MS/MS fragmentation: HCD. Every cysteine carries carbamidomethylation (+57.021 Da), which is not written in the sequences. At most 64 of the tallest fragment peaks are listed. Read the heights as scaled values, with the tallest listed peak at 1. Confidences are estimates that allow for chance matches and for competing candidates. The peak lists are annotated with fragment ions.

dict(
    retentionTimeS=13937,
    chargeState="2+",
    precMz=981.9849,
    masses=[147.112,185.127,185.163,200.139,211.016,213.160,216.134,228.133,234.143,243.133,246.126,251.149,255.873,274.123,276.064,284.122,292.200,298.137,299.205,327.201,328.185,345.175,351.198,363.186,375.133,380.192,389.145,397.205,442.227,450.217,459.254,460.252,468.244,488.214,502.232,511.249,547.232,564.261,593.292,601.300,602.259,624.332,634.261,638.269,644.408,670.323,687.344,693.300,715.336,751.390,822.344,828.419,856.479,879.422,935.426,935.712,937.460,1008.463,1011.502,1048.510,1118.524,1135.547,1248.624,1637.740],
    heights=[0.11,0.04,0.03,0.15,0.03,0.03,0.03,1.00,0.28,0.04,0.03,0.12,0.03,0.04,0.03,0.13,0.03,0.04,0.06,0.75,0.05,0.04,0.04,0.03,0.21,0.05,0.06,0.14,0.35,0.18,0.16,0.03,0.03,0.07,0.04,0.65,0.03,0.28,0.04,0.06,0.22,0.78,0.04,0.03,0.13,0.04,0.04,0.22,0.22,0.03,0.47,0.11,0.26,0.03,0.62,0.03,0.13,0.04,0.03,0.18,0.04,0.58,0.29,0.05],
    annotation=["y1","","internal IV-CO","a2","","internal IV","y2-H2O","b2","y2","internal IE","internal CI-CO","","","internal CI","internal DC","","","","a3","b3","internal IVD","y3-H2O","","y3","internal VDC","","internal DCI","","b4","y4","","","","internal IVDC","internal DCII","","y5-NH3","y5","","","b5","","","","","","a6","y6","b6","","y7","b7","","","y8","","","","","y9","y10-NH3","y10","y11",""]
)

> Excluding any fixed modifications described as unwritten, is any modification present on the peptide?
Yes, specifically carbamylation on the N-terminus.

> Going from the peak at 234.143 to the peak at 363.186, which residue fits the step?
Gap of 129.043 observed, consistent with residue mass 129.043 for glutamate (E).

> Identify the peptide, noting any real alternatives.
[+43.0058]-AIVDCIISIIEENSESK (prob. 0.99)

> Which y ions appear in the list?
y1, y2, y3, y4, y5, y6, y7, y8, y9, y10 and y11.